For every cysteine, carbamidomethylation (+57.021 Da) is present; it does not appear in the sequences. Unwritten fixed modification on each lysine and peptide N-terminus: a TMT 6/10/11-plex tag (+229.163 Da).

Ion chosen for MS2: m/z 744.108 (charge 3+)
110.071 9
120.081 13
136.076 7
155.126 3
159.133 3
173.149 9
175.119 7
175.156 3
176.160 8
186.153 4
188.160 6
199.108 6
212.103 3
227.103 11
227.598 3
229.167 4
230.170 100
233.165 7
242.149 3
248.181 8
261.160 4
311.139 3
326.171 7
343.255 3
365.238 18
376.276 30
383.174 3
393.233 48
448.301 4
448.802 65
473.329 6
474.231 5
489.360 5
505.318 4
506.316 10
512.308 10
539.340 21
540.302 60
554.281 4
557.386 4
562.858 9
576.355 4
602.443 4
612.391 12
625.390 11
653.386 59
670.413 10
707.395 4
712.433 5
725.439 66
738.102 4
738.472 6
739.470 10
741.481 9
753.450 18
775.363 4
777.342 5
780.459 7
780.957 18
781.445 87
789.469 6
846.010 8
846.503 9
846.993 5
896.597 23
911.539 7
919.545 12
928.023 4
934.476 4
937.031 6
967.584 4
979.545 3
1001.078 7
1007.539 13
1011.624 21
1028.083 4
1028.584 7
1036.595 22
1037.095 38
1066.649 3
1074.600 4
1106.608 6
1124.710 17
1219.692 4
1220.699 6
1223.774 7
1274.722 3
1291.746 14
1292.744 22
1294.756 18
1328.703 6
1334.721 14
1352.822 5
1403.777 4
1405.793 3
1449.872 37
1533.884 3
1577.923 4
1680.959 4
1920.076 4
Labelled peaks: 376.276 -> y1; 539.340 -> y2; 896.597 -> y3; 448.802 -> y3++; 1011.624 -> y4; 506.316 -> y4++; 1124.710 -> y5; 562.858 -> y5++; 1223.774 -> y6; 612.391 -> y6++; 1352.822 -> y7; 1449.872 -> y8; 725.439 -> y8++; 1577.923 -> y9; 789.469 -> y9++; 846.010 -> y10++; 919.545 -> y11++; 393.233 -> b1; 540.302 -> b2; 653.386 -> b3; 781.445 -> b4; 1007.539 -> b6; 1106.608 -> b7; 1219.692 -> b8; 1334.721 -> b9; 928.023 -> b11++; 780.459 -> y9-H2O++; 780.957 -> y9-NH3++; 365.238 -> a1; 512.308 -> a2; 625.390 -> a3; 753.450 -> a4; 979.545 -> a6; 738.102 -> p-H2O+++; 199.108 -> int. PE-CO; 227.103 -> int. PE; 233.165 -> int. FL-CO; 242.149 -> int. LQ; 261.160 -> int. FL; 326.171 -> int. PEV; 554.281 -> int. PEVLD; 911.539 -> int. PEVLDK; 120.081 -> imm F; 136.076 -> imm Y; 230.170 -> tag ion
Candidates, best first:
1. YFLQPEVLDKYK: confident, 99%
PTMs: only the fixed ones
Chemical formula: C99[13C]12H171N18[15N]3O26
Monoisotopic mass: 2229.3018 Da
Source protein: Neutral cholesterol ester hydrolase 1 (Nceh1, Q8BLF1)
Observed mass: 2229.302 Da
Stretches of unproven order: none

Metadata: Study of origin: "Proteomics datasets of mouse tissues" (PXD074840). Sample origin: Mus musculus. The sample: strain: C57BL/6N; sex: male and female mixed in TMT set. The proteins had been digested by trypsin. The instrument in this experiment was Orbitrap Exploris 240; ions were fragmented by HCD.